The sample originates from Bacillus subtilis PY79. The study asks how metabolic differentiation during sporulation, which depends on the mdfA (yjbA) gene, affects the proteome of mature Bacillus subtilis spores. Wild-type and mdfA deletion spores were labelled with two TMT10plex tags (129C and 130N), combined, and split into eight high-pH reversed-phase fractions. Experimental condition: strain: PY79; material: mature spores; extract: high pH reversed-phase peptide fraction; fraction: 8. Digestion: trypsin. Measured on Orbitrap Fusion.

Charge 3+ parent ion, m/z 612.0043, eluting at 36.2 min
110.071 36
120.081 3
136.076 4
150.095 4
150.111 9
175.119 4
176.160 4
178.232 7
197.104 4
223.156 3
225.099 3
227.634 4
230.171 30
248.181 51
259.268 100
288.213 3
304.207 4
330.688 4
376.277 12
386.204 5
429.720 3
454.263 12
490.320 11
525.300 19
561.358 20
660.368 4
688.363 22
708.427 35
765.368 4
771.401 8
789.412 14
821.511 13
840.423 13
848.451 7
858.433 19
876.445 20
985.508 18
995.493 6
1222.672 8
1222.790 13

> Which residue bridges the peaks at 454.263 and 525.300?
The gap is 71.037, which matches alanine (A), residue mass 71.037.

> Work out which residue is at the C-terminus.
Lysine, i.e. K.

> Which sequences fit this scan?
(tmt)-SHAYTSHLFANK(tmt)
Reliability: 99%

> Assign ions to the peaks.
{"110.07": "imm. H", "120.08": "imm. F", "136.08": "imm. Y", "197.10": "SH-28 internal", "225.10": "SH internal", "227.63": "b_2^2", "230.17": "cleaved tag", "376.28": "y_1", "386.20": "b_5-18^2", "429.72": "b_6-18^2", "454.26": "b_2", "490.32": "y_2", "525.30": "b_3", "561.36": "y_3", "660.37": "a_4", "688.36": "b_4", "708.43": "y_4", "771.40": "b_5-18", "789.41": "b_5", "821.51": "y_5", "848.45": "a_6", "858.43": "b_6-18", "876.45": "b_6", "995.49": "b_7-18"}

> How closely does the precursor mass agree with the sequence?
Error in ppm: -1.5 (calculated m/z 612.0052).